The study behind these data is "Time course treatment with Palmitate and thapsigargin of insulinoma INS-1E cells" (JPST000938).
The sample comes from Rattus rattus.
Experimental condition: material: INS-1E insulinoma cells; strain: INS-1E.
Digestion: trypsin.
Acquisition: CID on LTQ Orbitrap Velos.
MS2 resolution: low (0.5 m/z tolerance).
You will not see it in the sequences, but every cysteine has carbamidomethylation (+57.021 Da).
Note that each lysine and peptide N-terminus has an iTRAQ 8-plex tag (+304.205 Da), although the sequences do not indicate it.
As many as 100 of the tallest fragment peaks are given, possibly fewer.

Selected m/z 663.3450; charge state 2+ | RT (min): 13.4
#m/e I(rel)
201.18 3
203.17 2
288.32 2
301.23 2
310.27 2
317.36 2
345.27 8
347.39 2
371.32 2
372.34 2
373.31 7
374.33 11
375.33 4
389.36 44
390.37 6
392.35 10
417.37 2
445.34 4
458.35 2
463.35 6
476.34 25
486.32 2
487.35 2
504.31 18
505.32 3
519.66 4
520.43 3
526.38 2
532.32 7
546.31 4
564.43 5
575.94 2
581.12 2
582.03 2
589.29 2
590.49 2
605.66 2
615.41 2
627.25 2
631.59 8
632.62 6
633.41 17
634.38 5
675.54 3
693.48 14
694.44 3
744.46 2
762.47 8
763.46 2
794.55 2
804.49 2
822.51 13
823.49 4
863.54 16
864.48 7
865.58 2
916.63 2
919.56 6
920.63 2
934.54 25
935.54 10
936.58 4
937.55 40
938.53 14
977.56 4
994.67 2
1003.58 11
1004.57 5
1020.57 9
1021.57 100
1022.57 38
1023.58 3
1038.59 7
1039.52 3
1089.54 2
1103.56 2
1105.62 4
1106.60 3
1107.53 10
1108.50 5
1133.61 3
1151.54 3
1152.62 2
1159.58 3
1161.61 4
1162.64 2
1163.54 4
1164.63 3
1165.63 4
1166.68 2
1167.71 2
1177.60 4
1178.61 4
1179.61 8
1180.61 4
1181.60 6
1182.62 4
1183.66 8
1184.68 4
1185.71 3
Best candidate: SATEEDTIR
Confidence in the match: near certain
Mods: only the fixed ones | Formula: C47[13C]7H92N15[15N]O22 | Monoisotopic mass: 1324.6777 Da | Precursor mass error: -1.7 ppm | Intensity explained: 45% | Protein match: LYR motif-containing protein 2 (Lyrm2, B2GV91) | Position in protein: 58-66 | Measured neutral mass: 1324.675 Da | Order taken from the database: I8-R9
Interpreted peaks:
y2 288.32
y3 389.36
y3 13C 390.37
b1 392.35
b2-H2O 445.34
b2 463.35
y4-H2O 486.32
y4-NH3 487.35
y4 504.31
y4 13C 505.32
b3 564.43
y5-H2O 615.41
y5 633.41
y5 13C 634.38
b4-H2O 675.54
b4 693.48
b4 13C 694.44
y6 762.47
y6 13C 763.46
b5-H2O 804.49
b5 822.51
b5 13C 823.49
y7 863.54
y7 13C 864.48
b6-H2O 919.56
b6-H2O 13C 920.63
y8 934.54
y8 13C 935.54
b6 937.55
b6 13C 938.53
b7-H2O 1020.57
b7 1038.59
b7 13C 1039.52
b8-H2O 1133.61